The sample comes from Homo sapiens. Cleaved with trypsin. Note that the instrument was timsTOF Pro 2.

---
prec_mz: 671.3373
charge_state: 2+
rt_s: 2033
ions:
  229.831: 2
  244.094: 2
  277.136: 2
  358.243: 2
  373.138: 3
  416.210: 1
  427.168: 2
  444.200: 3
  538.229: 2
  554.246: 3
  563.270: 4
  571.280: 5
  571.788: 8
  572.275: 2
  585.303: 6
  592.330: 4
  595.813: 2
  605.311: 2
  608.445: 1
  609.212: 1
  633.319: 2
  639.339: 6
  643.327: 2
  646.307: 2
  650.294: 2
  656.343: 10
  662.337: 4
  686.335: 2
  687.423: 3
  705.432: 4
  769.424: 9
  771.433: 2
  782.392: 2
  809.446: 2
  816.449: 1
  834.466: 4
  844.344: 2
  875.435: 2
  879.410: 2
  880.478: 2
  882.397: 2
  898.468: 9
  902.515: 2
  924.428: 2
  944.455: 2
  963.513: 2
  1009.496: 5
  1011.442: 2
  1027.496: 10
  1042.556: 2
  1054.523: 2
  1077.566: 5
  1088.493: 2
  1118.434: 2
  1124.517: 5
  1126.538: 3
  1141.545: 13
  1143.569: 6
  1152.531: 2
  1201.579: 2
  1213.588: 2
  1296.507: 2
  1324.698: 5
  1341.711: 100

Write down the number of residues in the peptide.
Length: 11 residues.

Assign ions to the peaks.
585.30 [y(4)] | 656.34 [y(5)] | 769.42 [y(6)] | 898.47 [y(7)] | 1027.50 [y(8)] | 1141.55 [y(9)] | 571.28 [y(9)(2+)] | 444.20 [b(4)] | 686.34 [b(6)] | 358.24 [y(3)-CH4SO] | 834.47 [y(7)-CH4SO] | 963.51 [y(8)-CH4SO] | 1009.50 [y(8)-H2O] | 1124.52 [y(9)-NH3] | 416.21 [a(4)] | 639.34 [precursor-CH4SO(2+)] | 662.34 [precursor-H2O(2+)]

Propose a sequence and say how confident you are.
SLNEELAYM[+15.9949]KK
P(correct): 0.99
Not ruled out: nothing close

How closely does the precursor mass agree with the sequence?
Computed m/z 671.3396, giving -3.4 ppm error.

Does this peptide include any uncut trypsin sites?
Total missed: 1 (after K10).

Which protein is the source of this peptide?
Keratin, type I cytoskeletal 12 (KRT12, Q99456), residues 255 to 265; the same sequence is also encoded elsewhere (other genes: 1).